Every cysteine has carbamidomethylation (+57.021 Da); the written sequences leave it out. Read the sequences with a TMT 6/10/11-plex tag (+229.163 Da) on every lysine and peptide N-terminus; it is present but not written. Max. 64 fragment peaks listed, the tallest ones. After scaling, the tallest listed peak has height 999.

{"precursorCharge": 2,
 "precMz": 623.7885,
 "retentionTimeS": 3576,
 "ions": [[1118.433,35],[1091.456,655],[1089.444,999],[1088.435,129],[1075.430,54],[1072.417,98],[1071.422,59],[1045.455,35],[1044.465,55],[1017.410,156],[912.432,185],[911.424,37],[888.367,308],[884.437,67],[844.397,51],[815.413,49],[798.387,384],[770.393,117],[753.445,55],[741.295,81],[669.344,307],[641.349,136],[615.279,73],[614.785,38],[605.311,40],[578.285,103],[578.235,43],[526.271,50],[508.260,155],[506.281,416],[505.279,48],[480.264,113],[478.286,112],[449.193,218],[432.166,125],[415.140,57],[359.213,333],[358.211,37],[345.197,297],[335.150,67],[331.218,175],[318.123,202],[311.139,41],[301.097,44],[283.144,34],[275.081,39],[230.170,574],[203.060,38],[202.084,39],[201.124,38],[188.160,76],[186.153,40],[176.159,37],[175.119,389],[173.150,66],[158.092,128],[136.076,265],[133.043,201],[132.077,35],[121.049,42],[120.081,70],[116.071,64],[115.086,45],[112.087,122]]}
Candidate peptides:
1. EFYENCR | confident, 99%
Modified residues: only the fixed ones | Calculated monoisotopic mass: 1245.5651 Da | Mass error: -2.1 ppm | Share of listed intensity explained: 57% | From protein: Polyamine aminopropyltransferase (speE, Q31QK9)
Peak assignments: {"Imm-R-NH3": 112.09, "Imm-F": 120.08, "Imm-C(cam)": 133.04, "Imm-Y": 136.08, "y1-NH3": 158.09, "y1": 175.12, "cleaved tag": 230.17, "int(NC)": 275.08, "int(FY-CO)": 283.14, "int(FY)": 311.14, "y2-NH3": 318.12, "a1": 331.22, "y2": 335.15, "b1": 359.21, "y3-NH3": 432.17, "y3": 449.19, "a2": 478.29, "b2": 506.28, "y4": 578.24, "precursor-H2O 2+": 614.79, "precursor-NH3 2+": 615.28, "a3": 641.35, "b3": 669.34, "y5": 741.30, "a4": 770.39, "b4": 798.39, "a5": 884.44, "y6": 888.37, "b5": 912.43}

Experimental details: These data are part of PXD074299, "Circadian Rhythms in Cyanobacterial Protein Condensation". Sample origin: Synechococcus elongatus PCC 7942 = FACHB-805. Pellet and supernatant proteins chloroform-methanol extracted, trypsin digested, TMT labelled and fractionated; nano C18 Reprosil column, 180 min ACN gradient, Orbitrap Fusion Lumos DDA top20 HCD. Digestion of the proteins employed trypsin. Acquisition details: instrument Orbitrap Fusion Lumos, fragmentation HCD.